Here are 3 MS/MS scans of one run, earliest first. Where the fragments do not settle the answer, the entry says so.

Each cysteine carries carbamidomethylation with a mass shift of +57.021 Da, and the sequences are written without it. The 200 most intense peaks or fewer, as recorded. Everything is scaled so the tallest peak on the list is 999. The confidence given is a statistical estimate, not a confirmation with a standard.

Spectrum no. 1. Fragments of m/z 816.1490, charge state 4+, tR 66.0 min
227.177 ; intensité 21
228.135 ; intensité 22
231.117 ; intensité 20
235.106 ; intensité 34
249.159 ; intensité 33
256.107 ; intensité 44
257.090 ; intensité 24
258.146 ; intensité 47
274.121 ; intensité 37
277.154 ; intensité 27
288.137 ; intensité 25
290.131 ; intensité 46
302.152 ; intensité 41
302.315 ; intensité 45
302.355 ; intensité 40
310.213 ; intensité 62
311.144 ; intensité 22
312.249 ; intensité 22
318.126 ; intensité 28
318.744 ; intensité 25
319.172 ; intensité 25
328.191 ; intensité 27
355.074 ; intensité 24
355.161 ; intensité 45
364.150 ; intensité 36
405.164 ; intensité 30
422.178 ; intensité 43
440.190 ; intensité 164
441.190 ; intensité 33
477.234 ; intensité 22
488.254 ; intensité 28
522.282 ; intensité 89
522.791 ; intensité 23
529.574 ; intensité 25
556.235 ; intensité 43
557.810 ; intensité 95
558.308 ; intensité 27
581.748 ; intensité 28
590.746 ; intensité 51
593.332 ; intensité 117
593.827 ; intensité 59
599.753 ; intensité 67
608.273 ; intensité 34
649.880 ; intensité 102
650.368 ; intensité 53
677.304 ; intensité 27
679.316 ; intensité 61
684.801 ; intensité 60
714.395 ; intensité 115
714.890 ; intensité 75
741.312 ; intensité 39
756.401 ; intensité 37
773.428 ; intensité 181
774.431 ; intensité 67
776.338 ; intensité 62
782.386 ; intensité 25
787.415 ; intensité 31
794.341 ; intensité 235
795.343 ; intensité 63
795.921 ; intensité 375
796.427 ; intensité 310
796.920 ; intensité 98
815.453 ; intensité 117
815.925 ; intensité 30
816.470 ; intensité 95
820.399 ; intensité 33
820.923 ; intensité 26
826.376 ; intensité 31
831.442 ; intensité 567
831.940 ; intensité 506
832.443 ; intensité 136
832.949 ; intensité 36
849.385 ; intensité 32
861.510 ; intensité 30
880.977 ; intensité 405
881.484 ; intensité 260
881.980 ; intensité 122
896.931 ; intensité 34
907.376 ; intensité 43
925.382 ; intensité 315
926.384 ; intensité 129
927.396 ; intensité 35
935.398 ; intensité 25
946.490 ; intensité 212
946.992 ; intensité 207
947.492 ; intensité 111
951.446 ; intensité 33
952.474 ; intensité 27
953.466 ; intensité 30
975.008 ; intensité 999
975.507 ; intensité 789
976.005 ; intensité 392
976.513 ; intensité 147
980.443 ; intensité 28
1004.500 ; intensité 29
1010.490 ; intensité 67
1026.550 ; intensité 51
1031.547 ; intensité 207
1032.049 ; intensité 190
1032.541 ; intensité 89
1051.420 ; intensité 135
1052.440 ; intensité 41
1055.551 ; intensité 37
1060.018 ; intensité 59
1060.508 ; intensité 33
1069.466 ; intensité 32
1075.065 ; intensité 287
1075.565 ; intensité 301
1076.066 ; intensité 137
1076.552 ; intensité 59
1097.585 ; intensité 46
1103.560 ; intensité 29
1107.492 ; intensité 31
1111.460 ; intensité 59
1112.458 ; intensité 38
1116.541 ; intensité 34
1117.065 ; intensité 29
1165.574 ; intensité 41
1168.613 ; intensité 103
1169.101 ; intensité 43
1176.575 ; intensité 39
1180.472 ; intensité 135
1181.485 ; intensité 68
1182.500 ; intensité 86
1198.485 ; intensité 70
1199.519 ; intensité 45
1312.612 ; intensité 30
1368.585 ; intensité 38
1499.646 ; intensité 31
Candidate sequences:
1. GGSHTPAADMWSLGMVAYELAAGGRPPFLSGR isolated at M+2	99%
Intensity explained: 82%
Fragment ions:
y3 319.172
y7 773.428
y10^2 522.282
y11^2 557.810
y12^2 593.332
y13^2 649.880
y14^2 714.395
y15^2 795.921
y16^2 831.442
y17^2 880.977
y18^2 946.490
y19^2 975.008
y20^2 1031.547
y21^2 1075.065
b5 440.190
b7 608.273
b8 679.316
b9 794.341
b10 925.382
b11 1111.460
b11^2 556.235
b12 1198.485
b12^2 599.753
b14 1368.585
b14^2 684.801
b15 1499.646
y3-17 302.152
y7-17 756.401
y10-17 1026.550
y11-17 1097.585
y12-17 1168.613
y15-17^2 787.415
b5-18 422.178
b9-18 776.338
b10-18 907.376
b12-18 1180.472
b12-18^2 590.746
b15-18^2 741.312
b17-18^2 826.376
internal MV 231.117
internal AY 235.106
internal WS-18 256.107
internal SLG 258.146
internal WS 274.121
internal GMV 288.137
internal MW-28 290.131
internal MW 318.126
internal PAAD 355.161
internal AYE 364.150
internal AYEL 477.234
b5 iso1 441.190
y11^2 iso1 558.308
y14^2 iso1 714.890
y7 iso1 774.431
b9 iso1 795.343
y15^2 iso1 796.427
y16^2 iso1 831.940
y16^2 iso2 832.443
y16^2 iso3 832.949
y17^2 iso1 881.484
y17^2 iso2 881.980
b10 iso1 926.384
b10 iso2 927.396
y18^2 iso1 946.992
y18^2 iso2 947.492
y19^2 iso1 975.507
y19^2 iso2 976.005
y19^2 iso3 976.513
y20^2 iso1 1032.049
y21^2 iso1 1075.565
y21^2 iso2 1076.066
b11 iso1 1112.458
b12-18 iso1 1181.485

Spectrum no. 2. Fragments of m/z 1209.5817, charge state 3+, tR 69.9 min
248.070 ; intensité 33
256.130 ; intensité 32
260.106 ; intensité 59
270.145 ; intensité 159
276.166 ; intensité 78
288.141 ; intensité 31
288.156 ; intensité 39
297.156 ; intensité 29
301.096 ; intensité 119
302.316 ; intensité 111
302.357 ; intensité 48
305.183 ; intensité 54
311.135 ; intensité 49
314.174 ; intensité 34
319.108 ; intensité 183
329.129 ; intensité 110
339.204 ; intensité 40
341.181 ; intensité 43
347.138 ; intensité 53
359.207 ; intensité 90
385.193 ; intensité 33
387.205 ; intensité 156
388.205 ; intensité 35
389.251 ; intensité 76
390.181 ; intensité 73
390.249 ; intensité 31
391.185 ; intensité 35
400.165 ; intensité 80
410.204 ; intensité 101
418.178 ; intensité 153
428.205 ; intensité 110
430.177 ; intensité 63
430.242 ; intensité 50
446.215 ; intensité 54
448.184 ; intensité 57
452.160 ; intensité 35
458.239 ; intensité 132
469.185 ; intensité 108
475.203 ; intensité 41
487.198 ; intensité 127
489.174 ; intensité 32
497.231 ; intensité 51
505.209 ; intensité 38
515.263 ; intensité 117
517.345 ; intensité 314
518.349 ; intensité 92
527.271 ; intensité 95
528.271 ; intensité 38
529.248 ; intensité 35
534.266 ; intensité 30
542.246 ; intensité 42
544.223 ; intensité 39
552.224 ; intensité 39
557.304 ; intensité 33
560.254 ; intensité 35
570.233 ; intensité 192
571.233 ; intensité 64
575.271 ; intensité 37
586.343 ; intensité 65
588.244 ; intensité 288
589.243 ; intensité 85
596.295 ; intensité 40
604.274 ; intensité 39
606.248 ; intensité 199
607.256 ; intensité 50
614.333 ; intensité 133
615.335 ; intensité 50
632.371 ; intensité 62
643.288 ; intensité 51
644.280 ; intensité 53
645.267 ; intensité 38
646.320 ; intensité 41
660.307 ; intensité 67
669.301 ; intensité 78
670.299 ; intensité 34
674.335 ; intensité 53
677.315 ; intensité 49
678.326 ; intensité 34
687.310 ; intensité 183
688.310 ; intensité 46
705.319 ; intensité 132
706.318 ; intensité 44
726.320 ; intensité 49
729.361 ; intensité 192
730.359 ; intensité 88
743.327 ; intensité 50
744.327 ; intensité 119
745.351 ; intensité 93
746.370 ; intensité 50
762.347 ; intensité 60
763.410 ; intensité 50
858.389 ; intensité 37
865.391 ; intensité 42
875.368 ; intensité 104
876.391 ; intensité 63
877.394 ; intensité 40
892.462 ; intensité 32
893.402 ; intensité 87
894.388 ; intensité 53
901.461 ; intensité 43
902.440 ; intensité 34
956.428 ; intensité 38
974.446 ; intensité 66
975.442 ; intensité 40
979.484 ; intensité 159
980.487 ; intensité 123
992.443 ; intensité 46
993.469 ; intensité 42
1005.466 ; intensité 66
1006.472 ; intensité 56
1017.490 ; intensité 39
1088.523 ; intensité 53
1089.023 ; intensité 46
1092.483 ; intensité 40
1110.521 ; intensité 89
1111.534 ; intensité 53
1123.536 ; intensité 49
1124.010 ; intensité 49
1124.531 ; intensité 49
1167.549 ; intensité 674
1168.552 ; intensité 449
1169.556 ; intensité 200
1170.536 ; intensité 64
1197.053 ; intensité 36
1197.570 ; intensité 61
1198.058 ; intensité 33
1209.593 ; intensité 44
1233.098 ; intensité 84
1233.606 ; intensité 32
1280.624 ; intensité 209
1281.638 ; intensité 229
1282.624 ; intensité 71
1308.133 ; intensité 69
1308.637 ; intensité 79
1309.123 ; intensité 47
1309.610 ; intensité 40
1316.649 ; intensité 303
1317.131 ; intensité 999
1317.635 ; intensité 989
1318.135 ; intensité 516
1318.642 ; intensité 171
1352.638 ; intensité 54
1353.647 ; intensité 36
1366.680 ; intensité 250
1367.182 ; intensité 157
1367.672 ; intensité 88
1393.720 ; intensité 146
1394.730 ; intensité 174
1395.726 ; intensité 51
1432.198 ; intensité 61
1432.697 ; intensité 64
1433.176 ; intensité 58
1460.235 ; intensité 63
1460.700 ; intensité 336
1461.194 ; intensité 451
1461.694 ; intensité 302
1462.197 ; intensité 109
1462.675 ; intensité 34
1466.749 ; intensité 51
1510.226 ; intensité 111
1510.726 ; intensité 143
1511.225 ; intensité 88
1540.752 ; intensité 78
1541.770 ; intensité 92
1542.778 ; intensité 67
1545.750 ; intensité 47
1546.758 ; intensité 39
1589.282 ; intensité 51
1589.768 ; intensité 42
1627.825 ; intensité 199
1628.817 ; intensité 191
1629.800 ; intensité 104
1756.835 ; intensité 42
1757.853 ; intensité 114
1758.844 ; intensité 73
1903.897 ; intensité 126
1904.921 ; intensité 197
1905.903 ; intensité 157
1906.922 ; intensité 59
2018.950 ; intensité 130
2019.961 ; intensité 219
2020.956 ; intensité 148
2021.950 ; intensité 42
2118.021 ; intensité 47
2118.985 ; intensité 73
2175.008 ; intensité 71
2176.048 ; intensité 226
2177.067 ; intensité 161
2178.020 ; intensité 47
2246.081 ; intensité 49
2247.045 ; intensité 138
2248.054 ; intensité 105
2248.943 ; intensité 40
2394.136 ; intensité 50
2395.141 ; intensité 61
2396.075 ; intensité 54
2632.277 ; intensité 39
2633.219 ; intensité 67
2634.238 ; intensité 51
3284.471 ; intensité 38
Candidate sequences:
1. TSVCSAVGMVPAAFAGVDFESFLIGMSEMDKLTR isolated at M+3	99%
Intensity explained: 41%
Fragment ions:
y2 276.166
y3 389.251
y4 517.345
y5 632.371
y6 763.410
y7 892.462
y8 979.484
y9 1110.521
y10 1167.549
y11 1280.624
y12 1393.720
y14 1627.825
y15 1756.835
y16 1903.897
y17 2018.950
y18 2118.021
y19 2175.008
y20 2246.081
y20^2 1123.536
y21^2 1197.053
y24 2632.277
y24^2 1316.649
y27^2 1460.235
b3 288.156
b4 448.184
b6 606.248
b7 705.319
b8 762.347
b9 893.402
b10 992.443
y10-18^2 575.271
y24-17^2 1308.133
b3-18 270.145
b4-18 430.177
b6-18 588.244
b7-18 687.310
b8-18 744.327
b9-18 875.368
b10-18 974.446
a9 865.391
internal CSA-18 301.096
internal CSA 319.108
internal SVC-18 329.129
internal VPAA 339.204
internal SVC 347.138
internal GMVP 385.193
internal VGMV 387.205
internal VCSA 418.178
internal PAAFA 458.239
internal PAAFAG 515.263
internal VGMV iso1 388.205
y4 iso1 518.349
b6-18 iso1 589.243
b6 iso1 607.256
b7-18 iso1 688.310
b7 iso1 706.318
b10-18 iso1 975.442
y8 iso1 980.487
y10 iso1 1168.552
y10 iso2 1169.556
y11 iso1 1281.638
y24-17^2 iso1 1308.637
y12 iso1 1394.730
y12 iso2 1395.726
y14 iso1 1628.817
y15 iso1 1757.853
y15 iso2 1758.844
y17 iso1 2019.961
y17 iso2 2020.956
y17 iso3 2021.950

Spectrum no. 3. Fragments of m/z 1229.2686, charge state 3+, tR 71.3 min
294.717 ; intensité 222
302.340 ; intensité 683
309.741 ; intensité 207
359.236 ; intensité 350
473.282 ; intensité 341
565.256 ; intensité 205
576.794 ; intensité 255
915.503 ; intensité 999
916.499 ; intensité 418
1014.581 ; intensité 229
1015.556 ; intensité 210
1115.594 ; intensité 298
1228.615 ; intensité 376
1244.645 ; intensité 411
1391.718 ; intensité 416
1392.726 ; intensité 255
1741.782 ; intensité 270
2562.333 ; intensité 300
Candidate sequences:
1. SENANTGLMLSAAALADEALDAYFETVSQQVNLAR isolated at M+2	55%
Fragment ions:
y3 359.236
y4 473.282
y8 915.503
y9 1014.581
y10 1115.594
y11 1244.645
y12 1391.718
b18-18 1741.782
y8 iso1 916.499
y12 iso1 1392.726

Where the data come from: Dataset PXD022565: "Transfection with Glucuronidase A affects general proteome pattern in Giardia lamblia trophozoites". Sample organism: Giardia duodenalis assemblage B. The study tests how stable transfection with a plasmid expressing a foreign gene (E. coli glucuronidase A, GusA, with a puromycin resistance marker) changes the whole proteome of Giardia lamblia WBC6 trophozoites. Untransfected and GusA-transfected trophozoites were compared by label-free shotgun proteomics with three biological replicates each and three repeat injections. Recorded for this sample: strain: WBC6; material: trophozoites; genotype: wild type (untransfected); medium: modified TYI-S-33. Digestion of the proteins employed trypsin. The spectra come from Q Exactive HF, and fragmentation was by HCD.